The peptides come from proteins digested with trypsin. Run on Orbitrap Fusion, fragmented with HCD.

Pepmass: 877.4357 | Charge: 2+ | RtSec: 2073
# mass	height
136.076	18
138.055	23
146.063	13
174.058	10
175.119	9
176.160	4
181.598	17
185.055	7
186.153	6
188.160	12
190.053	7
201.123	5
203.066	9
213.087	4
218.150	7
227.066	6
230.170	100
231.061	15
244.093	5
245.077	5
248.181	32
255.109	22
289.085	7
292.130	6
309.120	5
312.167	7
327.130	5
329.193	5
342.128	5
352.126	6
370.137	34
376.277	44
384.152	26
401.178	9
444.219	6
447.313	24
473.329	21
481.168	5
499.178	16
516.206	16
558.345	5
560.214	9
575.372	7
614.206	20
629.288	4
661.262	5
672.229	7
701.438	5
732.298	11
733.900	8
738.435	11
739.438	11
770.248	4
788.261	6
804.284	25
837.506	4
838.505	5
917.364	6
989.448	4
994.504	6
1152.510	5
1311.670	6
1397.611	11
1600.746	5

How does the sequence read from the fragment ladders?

Precursor record: m/z 877.4357 | charge 2+ | neutral mass 1752.857 Da.

y ladder (C-terminus first), start = water + proton (19.018):
y1 376.277: +357.259 = K(+229.16)
y2 447.313: +71.036 = A
y3 575.372: +128.059 = Q
y4 738.435: +163.063 = Y
y5 837.506: +99.071 = V
The last y ion falls 916.36 short of MH+, which corresponds to a gap, not read here

From a start of one proton (1.007), the b ions read from the N-terminal end:
b1 174.058: +173.051 = M with the terminal +42.01
b2 289.085: +115.027 = D
b4 560.214: +271.129 = a gap that may be D + R (this step gives no order)
b6 804.284: +244.070 = a gap that may be D + E, or M(+15.99) + P (this step gives no order)
b7 917.364: +113.080 = L/I

So far the sequence reads [+42.0106]-MD<271.129><244.070>LVYQAK[+229.1629], with masses in place of the unread parts. L is written for L/I.

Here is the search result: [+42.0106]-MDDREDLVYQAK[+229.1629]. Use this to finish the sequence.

271.129: DR, 271.128 by calculation
244.070: ED, 244.070 by calculation
The peptide's calculated mass is 1752.856 Da.

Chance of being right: 99%
Marked peaks: 136.08: imm. Y; 146.06: a1; 174.06: b1; 230.17: whole tag; 289.09: b2; 376.28: y1; 401.18: int(DRE); 447.31: y2; 516.21: int(DDRE); 558.35: y3-17; 560.21: b4; 575.37: y3; 672.23: b5-17; 738.44: y4; 804.28: b6; 837.51: y5; 917.36: b7